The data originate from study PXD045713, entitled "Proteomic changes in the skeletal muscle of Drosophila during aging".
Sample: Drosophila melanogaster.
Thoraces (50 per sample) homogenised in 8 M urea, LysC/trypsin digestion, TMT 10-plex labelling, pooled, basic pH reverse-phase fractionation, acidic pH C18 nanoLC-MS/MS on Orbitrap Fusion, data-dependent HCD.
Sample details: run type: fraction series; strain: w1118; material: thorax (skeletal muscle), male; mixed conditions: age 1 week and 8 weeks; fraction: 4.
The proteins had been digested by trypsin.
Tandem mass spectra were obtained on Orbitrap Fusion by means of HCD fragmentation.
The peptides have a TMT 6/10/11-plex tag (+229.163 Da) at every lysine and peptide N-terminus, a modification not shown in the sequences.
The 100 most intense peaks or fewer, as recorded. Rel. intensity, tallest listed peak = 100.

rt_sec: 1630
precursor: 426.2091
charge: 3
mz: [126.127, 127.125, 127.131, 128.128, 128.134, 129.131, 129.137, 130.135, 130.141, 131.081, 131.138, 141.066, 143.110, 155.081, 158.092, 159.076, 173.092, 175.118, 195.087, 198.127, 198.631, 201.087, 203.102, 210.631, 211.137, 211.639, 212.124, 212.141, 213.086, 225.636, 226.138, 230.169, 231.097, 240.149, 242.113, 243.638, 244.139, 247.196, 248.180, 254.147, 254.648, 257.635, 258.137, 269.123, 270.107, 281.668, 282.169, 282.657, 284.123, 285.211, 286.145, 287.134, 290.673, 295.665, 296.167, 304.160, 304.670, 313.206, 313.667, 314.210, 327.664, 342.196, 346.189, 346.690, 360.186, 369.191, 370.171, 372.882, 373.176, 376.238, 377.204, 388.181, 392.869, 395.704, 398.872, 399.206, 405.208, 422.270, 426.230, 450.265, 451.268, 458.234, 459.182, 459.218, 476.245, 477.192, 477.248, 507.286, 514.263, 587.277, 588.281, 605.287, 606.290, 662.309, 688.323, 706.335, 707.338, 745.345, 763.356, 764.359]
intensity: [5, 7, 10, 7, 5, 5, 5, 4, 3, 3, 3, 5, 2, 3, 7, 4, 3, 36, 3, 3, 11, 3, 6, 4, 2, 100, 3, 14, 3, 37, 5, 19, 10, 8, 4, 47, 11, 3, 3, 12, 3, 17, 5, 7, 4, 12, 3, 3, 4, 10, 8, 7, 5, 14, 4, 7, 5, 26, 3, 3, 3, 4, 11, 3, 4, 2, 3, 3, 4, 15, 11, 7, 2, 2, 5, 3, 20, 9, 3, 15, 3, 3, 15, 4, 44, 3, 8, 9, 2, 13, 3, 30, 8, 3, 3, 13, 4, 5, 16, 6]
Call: M(+15.99)HGTEATER
How sure: firm, 99%
Precursor error: -2.0 ppm
Bond coverage: 8 of 8
Measured neutral mass: 1275.605 Da
Residues the ladder does not order: none
Peak identities: 126.13 reporter, 127.13 reporter, 127.13 reporter, 128.13 reporter, 128.13 reporter, 129.13 reporter, 129.14 reporter, 130.14 reporter, 130.14 reporter, 131.14 reporter, 158.09 y1-NH3, 175.12 y1, 230.17 tag ion, 257.64 b2²⁺, 258.14 b2²⁺+i, 286.15 b3²⁺, 287.13 y2-NH3, 304.16 y2, 327.66 b4-H2O²⁺, 373.18 y7-H2O²⁺, 377.20 b1, 388.18 y3-NH3, 405.21 y3, 450.27 b2-CH4SO, 451.27 b2-CH4SO+i, 458.23 y4-H2O, 459.22 y4-NH3, 476.25 y4, 477.25 y4+i, 507.29 b3-CH4SO, 514.26 b2, 587.28 y5-H2O, 588.28 y5-H2O+i, 605.29 y5, 606.29 y5+i, 688.32 y6-H2O, 706.34 y6, 707.34 y6+i, 745.35 y7-H2O, 763.36 y7, 764.36 y7+i